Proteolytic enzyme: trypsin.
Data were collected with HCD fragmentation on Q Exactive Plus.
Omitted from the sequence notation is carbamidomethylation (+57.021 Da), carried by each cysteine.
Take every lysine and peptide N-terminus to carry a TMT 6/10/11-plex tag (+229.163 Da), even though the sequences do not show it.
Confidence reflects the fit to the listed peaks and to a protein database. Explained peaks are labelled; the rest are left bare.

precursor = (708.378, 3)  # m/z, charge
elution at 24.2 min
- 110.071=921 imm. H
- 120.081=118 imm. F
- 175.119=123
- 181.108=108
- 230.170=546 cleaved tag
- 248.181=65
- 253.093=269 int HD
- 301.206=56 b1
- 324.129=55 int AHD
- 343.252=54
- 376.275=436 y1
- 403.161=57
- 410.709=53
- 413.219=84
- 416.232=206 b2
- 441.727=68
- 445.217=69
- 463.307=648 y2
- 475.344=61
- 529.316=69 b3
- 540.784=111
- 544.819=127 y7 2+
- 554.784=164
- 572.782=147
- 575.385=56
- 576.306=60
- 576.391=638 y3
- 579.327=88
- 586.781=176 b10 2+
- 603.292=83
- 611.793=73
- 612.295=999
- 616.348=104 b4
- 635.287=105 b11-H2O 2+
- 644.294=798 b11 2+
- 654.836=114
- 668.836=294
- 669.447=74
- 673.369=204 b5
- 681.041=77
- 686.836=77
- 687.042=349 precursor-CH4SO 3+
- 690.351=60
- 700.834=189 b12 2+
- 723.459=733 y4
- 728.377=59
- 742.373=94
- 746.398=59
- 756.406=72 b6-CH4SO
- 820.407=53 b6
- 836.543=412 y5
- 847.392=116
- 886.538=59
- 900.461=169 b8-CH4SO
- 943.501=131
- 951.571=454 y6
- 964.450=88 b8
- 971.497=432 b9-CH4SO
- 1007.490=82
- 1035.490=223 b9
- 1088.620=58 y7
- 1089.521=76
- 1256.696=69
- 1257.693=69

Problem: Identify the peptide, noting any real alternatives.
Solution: ADLSGM[+15.9949]SGAHDLFLSK
Confidence: confident